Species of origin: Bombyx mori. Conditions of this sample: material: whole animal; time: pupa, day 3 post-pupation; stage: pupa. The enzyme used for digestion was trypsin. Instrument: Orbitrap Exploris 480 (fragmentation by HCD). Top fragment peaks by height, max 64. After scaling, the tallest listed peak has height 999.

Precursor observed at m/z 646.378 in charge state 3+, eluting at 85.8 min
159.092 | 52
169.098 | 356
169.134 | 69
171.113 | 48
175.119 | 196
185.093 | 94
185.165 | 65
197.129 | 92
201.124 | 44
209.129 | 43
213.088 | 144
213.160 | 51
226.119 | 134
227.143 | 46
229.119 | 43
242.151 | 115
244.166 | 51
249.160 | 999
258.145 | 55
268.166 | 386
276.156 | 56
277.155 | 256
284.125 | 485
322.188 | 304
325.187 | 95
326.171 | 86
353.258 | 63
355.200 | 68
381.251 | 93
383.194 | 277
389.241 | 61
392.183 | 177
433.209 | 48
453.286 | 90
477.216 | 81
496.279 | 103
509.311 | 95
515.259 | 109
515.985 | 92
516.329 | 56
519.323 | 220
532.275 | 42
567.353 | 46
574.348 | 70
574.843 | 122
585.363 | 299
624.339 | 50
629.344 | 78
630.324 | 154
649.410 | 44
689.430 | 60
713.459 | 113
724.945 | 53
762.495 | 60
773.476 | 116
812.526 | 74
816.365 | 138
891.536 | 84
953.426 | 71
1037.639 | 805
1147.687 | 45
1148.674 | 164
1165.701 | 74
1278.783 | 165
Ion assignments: 276.16: y2+ +EK; 389.24: y3+ +L; 585.36: y5+ +PV; 713.46: y6+ +K; 812.53: y7+ +V; 1037.64: y9+ +PQ; 519.32: y9++; 1165.70: y10+ +Q; 1278.78: y11+ +I; 689.43: y12++ +V; 724.95: y13++ +A; 773.48: y14++ +P; 515.99: y14+++; 277.16: b2+ +YL; 392.18: b3+ +D; 258.15: y2-H2O+; 567.35: y5-H2O+; 1147.69: y10-H2O+; 1148.67: y10-NH3+; 574.35: y10-H2O++; 574.84: y10-NH3++; 249.16: a2+; 169.10: internal PA; 169.13: internal PV-CO; 171.11: internal AV; 185.09: internal DP-CO; 185.17: internal VI-CO; 197.13: internal PV; 201.12: internal LD-CO; 213.09: internal DP; 213.16: internal VI; 226.12: internal QP; 229.12: internal LD; 242.15: internal IQ; 268.17: internal PAV; 284.13: internal DPA; 325.19: internal PQV; 326.17: internal LDP; 381.25: internal PAVI; 383.19: internal DPAV; 453.29: internal PQVK; 509.31: internal PAVIQ; 649.41: internal PQVKPV
Putative peptide: YLDPAVIQPQVKPVLEK (firm, 99%)
Chemical formula: C91H149N21O25
Explained intensity: 79%
Bond coverage: 12 of 16
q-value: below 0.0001
Observed mass: 1936.112 Da
Order not fixed by the main ion series: Y1-L2, P9-Q10, P13-V14, E16-K17